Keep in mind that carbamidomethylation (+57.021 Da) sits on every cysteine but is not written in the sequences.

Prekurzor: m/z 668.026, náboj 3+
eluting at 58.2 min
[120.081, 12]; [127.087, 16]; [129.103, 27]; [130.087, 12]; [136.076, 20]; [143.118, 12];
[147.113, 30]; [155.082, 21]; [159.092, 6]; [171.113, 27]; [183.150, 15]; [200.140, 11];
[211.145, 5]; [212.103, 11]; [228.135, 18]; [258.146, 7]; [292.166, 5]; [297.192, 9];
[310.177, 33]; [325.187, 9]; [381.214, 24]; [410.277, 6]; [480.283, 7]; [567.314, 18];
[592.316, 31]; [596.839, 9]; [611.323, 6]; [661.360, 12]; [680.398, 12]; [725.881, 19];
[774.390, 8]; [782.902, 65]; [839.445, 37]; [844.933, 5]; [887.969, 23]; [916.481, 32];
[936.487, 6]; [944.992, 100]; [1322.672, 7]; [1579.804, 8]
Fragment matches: y17(2+) 944.992, y13(2+) 782.902, y14(2+) 839.445, y2 310.177, y16(2+) 916.481, y15(3+) 592.316, y1 147.113, b2 171.113, y1-18 129.103, y3 381.214, y15(2+) 887.969, GP internal 155.082, imm(Y) 136.076, y12(2+) 725.881, y5 567.314, b3 228.135, GP-28 internal 127.087, PL-28 internal 183.150, a2 143.118, y6 680.398, y11(2+) 661.360, y1-17 130.087, GGP internal 212.103, a3 200.140, b4 325.187, y10(2+) 596.839, a4 297.192, y13-17(2+) 774.390, SVA internal 258.146, y4 480.283, b12 1322.672, y17-17(2+) 936.487, y16(3+) 611.323, PL internal 211.145, y2-18 292.166
Hits:
1. LGGPLNEEERNLLSVAYK | 0.99
Monoisotopic mass: 2001.0531 Da
Backbone bonds with an ion: 14 of 17
Order not shown by the fragments: E9-L12

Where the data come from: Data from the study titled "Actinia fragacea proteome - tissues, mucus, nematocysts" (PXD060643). Source organism: Actinia fragacea. Sample conditions: extract: SDT buffer protein extract, trypsin digest. Cleavage enzyme: trypsin. Instrument = Q Exactive HF; fragmentation = HCD.